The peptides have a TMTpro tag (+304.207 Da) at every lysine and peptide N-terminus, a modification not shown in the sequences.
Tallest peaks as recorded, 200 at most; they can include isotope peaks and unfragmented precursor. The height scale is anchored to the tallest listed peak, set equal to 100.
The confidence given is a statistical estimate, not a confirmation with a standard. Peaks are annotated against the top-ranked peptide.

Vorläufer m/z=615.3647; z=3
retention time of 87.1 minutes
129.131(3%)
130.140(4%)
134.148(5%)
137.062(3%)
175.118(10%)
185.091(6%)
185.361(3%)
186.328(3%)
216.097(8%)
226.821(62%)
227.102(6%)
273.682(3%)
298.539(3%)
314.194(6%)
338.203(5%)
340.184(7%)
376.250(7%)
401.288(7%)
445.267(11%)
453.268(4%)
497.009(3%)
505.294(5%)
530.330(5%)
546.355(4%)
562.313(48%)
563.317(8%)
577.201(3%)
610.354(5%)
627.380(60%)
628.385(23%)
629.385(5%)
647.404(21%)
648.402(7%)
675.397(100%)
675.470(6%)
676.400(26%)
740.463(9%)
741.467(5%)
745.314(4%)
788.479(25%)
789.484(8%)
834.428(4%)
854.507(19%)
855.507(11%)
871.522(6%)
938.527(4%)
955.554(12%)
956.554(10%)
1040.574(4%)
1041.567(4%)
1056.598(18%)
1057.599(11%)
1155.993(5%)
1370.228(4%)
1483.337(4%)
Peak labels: b4 (675.397), y5 (627.380), b3 (562.313), b4 M+1 (676.400), b5 (788.479), y5 M+1 (628.385), a4 (647.404), y7 (854.507), y9 (1056.598), y8 (955.554), y7 M+1 (855.507), y9 M+1 (1057.599), y8 M+1 (956.554), y1 (175.118), y6 (740.463), b5 M+1 (789.484), b3 M+1 (563.317), TN internal (216.097), b1 (376.250), LPE internal (340.184), a4 M+1 (648.402), y3 (401.288), b6-H2O (871.522), y5²⁺ (314.194), PE internal (227.102), reporter ion (134.148), b2 (505.294), y5-NH3 (610.354), y4 (530.330), y6 M+1 (741.467), y5 M+2 (629.385), reporter ion (130.140), y8-NH3 (938.527), LPEL internal (453.268), reporter ion (129.131)
Shortlist:
  AEGLITTNLPELLR (0.99)
Modified residues: only the fixed ones
Chemical formula: C76[13C]7H143N19[15N]2O25
Calculated mass: 1843.0740 Da
Intensity explained: 78%
Bond coverage: 12 of 13
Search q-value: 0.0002
Residues whose order the peaks leave open: none

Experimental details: The material is from Bdellovibrio bacteriovorus HD100. Digest: trypsin. The experiment used Orbitrap Fusion Lumos as its mass spectrometer.